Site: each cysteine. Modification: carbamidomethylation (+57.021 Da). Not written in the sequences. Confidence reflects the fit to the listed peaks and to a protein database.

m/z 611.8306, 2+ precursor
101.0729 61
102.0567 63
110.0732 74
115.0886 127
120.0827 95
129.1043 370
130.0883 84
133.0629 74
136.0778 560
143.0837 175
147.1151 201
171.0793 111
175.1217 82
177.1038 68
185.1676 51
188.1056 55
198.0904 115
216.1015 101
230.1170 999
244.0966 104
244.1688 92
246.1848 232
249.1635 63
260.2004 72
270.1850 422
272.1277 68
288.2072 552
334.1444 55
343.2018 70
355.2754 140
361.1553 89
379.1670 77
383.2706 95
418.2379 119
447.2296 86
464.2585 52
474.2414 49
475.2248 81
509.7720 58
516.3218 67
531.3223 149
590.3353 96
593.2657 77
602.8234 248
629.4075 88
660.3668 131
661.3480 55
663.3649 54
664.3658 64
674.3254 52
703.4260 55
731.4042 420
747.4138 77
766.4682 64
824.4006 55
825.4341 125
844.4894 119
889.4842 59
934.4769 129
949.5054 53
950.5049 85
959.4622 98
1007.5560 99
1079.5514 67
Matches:
1. QSYIAEIGDVK 99%
PTMs: none; Molecular formula: C54H87N13O19; Theoretical neutral mass: 1221.6241 Da; Mass error: +18.4 ppm; Cleavages seen: 8 of 10; Neutral mass: 1221.647 Da; Order not fixed by the main ion series: Q1-S2, G8-D9
Peak labels: a1 (101.0729); Imm-E (102.0567); y1-18 (129.1043); y1-17 (130.0883); Imm-Y (136.0778); y1 (147.1151); a2 (188.1056); b2-18 (198.0904); b2 (216.1015); y2 (246.1848); int(GDV) (272.1277); y3-18 (343.2018); b3-18 (361.1553); b3 (379.1670); y4 (418.2379); b4-18 (474.2414); b4-17 (475.2248); y5 (531.3223); prec-18^2 (602.8234); y6 (660.3668); b6-18 (674.3254); y7 (731.4042); y8 (844.4894); b9-18 (959.4622); y9 (1007.5560)

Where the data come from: The sample: material: bacterial cells; medium: meat simulation medium; time: exponential growth phase. Proteins were digested with trypsin. Fragmentation by HCD; spectra measured on Q Exactive HF-X.